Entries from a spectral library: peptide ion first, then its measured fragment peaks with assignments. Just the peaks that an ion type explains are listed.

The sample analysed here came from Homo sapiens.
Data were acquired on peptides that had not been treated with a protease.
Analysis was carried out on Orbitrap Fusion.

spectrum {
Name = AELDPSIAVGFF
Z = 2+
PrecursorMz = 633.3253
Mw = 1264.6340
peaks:
peak 953.489 3.8 (b10+);
peak 935.482 4.3 (b10-H2O+);
peak 797.406 17.0 (b8+);
peak 726.369 13.9 (b7+);
peak 708.356 8.5 (b7-H2O+);
peak 613.285 6.3 (b6+);
peak 595.273 4.0 (b6-H2O+);
peak 468.283 4.6 (internal PSIAV);
peak 429.198 9.8 (b4+);
peak 369.214 18.7 (internal PSIA);
peak 313.155 10.8 (y2+);
peak 304.166 2.9 (internal VGF);
peak 298.176 14.9 (internal PSI);
peak 280.166 11.0 (internal PSI-H2O);
peak 228.134 5.2 (internal AVG);
peak 205.097 16.0 (internal GF);
peak 201.087 23.9 (b2+);
peak 185.092 8.7 (internal PS);
peak 177.102 29.8 (internal GF-CO);
peak 173.092 16.4 (a2+);
peak 171.113 7.1 (internal AV);
peak 166.086 36.5 (y1+);
peak 143.118 3.4 (internal AV-CO);
peak 120.081 100.0 (immonium F)
}
Posterior probability: 99%

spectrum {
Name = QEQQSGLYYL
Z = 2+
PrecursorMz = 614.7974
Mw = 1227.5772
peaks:
peak 934.426 2.5 (b8+);
peak 916.418 2.2 (b8-H2O+);
peak 771.363 6.1 (b7+);
peak 754.340 4.4 (b7-NH3+);
peak 753.354 10.0 (b7-H2O+);
peak 743.372 2.0 (a7+);
peak 658.278 7.1 (b6+);
peak 641.255 2.6 (b6-NH3+);
peak 640.268 5.5 (b6-H2O+);
peak 497.237 2.9 (internal GLYY);
peak 497.199 5.7 (b4-NH3+);
peak 386.167 4.4 (b3+);
peak 369.142 6.5 (b3-NH3+);
peak 368.157 2.1 (b3-H2O+);
peak 295.165 17.3 (y2+);
peak 258.109 2.8 (b2+);
peak 240.098 6.8 (b2-H2O+);
peak 136.076 100.0 (immonium Y);
peak 132.102 4.7 (y1+);
peak 101.070 2.0 (a1+)
}
Posterior probability: 99%

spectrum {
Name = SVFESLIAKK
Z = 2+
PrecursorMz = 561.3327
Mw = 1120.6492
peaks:
peak 935.557 100.0 (y8+);
peak 788.490 36.6 (y7+);
peak 770.474 7.1 (y7-H2O+);
peak 659.446 52.7 (y6+);
peak 572.413 7.7 (y5+);
peak 477.235 6.2 (internal FESL);
peak 468.282 13.9 (y8++);
peak 459.329 11.9 (y4+);
peak 364.151 10.2 (internal FES);
peak 346.245 17.7 (y3+);
peak 346.139 6.2 (internal FES-H2O);
peak 314.208 7.4 (internal SLI);
peak 277.119 14.2 (internal FE);
peak 275.208 9.5 (y2+);
peak 249.124 15.1 (internal FE-CO);
peak 201.124 6.4 (internal SL);
peak 200.140 7.3 (internal AK);
peak 187.108 22.5 (b2+);
peak 159.113 83.7 (a2+);
peak 147.113 11.7 (y1+);
peak 129.102 24.1 (y1-H2O+);
peak 120.081 44.6 (immonium F)
}
Posterior probability: 99%

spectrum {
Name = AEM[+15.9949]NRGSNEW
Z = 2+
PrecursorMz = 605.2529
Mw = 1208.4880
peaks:
peak 1009.419 50.6 (y8+);
peak 1005.407 89.5 (b9+);
peak 992.397 9.4 (y8-NH3+);
peak 988.382 8.6 (b9-NH3+);
peak 977.410 42.4 (a9+);
peak 945.422 48.2 (y8-CH4SO+);
peak 941.407 100.0 (b9-CH4SO+);
peak 876.365 61.1 (b8+);
peak 862.378 31.0 (y7+);
peak 812.366 56.9 (b8-CH4SO+);
peak 762.321 25.8 (b7+);
peak 618.264 6.5 (b5+);
peak 554.270 7.8 (b5-CH4SO+);
peak 316.130 34.0 (y2-H2O+);
peak 205.097 47.9 (y1+);
peak 201.087 32.2 (b2+);
peak 173.092 50.0 (a2+);
peak 159.092 49.9 (immonium W)
}
Posterior probability: 99%

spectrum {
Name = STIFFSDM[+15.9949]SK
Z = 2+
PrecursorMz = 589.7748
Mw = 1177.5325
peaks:
peak 990.461 18.4 (y8+);
peak 926.462 22.2 (y8-CH4SO+);
peak 877.375 73.0 (y7+);
peak 813.379 100.0 (y7-CH4SO+);
peak 730.306 59.4 (y6+);
peak 666.311 70.1 (y6-CH4SO+);
peak 583.240 41.3 (y5+);
peak 519.241 29.2 (y5-CH4SO+);
peak 496.207 11.5 (y4+);
peak 432.209 10.9 (y4-CH4SO+);
peak 381.180 10.4 (y3+);
peak 317.183 13.3 (y3-CH4SO+);
peak 284.161 33.7 (b3-H2O+);
peak 261.160 8.0 (internal IF);
peak 234.145 7.0 (y2+);
peak 233.165 14.2 (internal IF-CO);
peak 189.087 18.7 (b2+);
peak 171.076 13.0 (b2-H2O+);
peak 161.092 14.6 (a2+);
peak 129.102 9.3 (y1-H2O+);
peak 120.081 18.5 (immonium F)
}
Posterior probability: 99%

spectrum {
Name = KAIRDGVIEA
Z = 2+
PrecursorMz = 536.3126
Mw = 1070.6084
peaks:
peak 982.566 8.8 (b9+);
peak 943.523 36.2 (y9+);
peak 872.484 22.2 (y8+);
peak 853.526 50.7 (b8+);
peak 836.502 7.6 (b8-NH3+);
peak 825.531 100.0 (a8+);
peak 759.400 6.3 (y7+);
peak 740.442 98.9 (b7+);
peak 723.416 20.0 (b7-NH3+);
peak 712.447 57.4 (a7+);
peak 641.374 9.9 (b6+);
peak 624.349 5.3 (b6-NH3+);
peak 584.352 7.6 (b5+);
peak 491.789 8.1 (b9++);
peak 469.325 5.3 (b4+);
peak 427.266 10.3 (b8++);
peak 370.724 11.2 (b7++);
peak 243.134 8.8 (internal IE);
peak 215.140 4.4 (internal IE-CO);
peak 201.087 40.9 (y2-H2O+);
peak 200.140 4.2 (b2+);
peak 102.055 8.7 (immonium E)
}
Posterior probability: 99%